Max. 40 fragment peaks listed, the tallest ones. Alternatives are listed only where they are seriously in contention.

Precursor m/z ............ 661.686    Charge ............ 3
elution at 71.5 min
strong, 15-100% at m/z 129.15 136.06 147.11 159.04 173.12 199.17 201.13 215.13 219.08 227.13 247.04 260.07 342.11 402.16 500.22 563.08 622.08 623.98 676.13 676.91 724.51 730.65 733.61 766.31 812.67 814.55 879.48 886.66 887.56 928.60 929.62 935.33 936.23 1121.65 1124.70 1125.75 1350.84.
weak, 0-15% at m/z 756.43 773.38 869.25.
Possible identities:
1. MDISADPEPVNALLEIKK, 99%
Formula: C87H147N21O29S
Calculated monoisotopic mass: 1982.0394 Da
Bonds covered: 8 of 17
From protein: E3 ubiquitin-protein ligase DZIP3 (Dzip3, Q7TPV2)
Residues whose order the peaks leave open: M1-D2, S4-A5, P7-E8, P9-V10, A12-K17
Assignments: 129.15 = y1-H2O; 147.11 = y1; 219.08 = a2; 247.04 = b2; 342.11 = b3-H2O; 500.22 = b5-H2O; 563.08 = y10^2; 676.13 = y12^2; 724.51 = y13-H2O^2; 733.61 = y13^2; 812.67 = y15^2; 814.55 = y7; 869.25 = y16^2; 928.60 = y8; 929.62 = y8 isotope; 1124.70 = y10; 1125.75 = y10 isotope; 1350.84 = y12

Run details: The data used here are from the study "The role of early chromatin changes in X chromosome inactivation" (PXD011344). The material is from Mus musculus. The sample: strain: TX1072 female embryonic stem cell line or derived clone; material: embryonic stem cell nuclear extract; extract: anti-FLAG immunoprecipitation, on-bead digest. Protease used: trypsin. Fragmentation was carried out by HCD, with Orbitrap Fusion as the instrument. Fragments were measured at unit resolution, so match them within 0.5 m/z.